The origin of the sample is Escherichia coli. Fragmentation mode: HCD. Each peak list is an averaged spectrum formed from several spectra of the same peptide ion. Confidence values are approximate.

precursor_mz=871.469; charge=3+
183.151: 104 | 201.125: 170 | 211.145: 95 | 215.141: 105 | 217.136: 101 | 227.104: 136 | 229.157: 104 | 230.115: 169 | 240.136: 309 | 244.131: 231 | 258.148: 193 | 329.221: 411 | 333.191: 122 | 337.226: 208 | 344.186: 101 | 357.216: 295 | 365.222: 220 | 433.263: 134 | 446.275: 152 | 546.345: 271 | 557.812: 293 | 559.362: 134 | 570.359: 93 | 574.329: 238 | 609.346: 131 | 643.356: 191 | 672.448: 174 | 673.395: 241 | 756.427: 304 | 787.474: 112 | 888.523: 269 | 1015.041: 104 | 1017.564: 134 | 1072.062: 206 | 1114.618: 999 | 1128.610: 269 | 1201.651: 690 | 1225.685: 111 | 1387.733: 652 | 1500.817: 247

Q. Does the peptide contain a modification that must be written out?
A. No modifications to list.

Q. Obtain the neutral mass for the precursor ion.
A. In daltons, 2611.385, from (m/z − 1.00728) × 3.

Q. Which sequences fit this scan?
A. LSGVLNGVDEKIWSPETDLLLASR (99%)

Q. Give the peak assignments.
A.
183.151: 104 ? | 201.125: 170 b2 | 211.145: 95 ? | 215.141: 105 ? | 217.136: 101 ? | 227.104: 136 int. PE | 229.157: 104 ? | 230.115: 169 ? | 240.136: 309 b3-H2O | 244.131: 231 int. SGV | 258.148: 193 b3 | 329.221: 411 a4 | 333.191: 122 y3 | 337.226: 208 ? | 344.186: 101 ? | 357.216: 295 b4 | 365.222: 220 ? | 433.263: 134 ? | 446.275: 152 y4 | 546.345: 271 ? | 557.812: 293 y10²⁺ | 559.362: 134 y5 | 570.359: 93 ? | 574.329: 238 ? | 609.346: 131 ? | 643.356: 191 ? | 672.448: 174 y6 | 673.395: 241 ? | 756.427: 304 ? | 787.474: 112 y7 | 888.523: 269 y8 | 1015.041: 104 y18²⁺ | 1017.564: 134 y9 | 1072.062: 206 y19²⁺ | 1114.618: 999 y10 | 1128.610: 269 y20²⁺ | 1201.651: 690 y11 | 1225.685: 111 b12 | 1387.733: 652 y12 | 1500.817: 247 y13

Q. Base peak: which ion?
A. m/z 1114.618 corresponds to y10, i.e. the last 10 residues (PETDLLLASR), charge 1+.

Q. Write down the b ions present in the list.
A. b2, b3, b4 and b12.

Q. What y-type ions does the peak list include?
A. y3, y4, y5, y6, y7, y8, y9, y10, y11, y12, y13, y18, y19 and y20.

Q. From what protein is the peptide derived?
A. Glycogen synthase (glgA, P0A6U8), residues 241 to 264.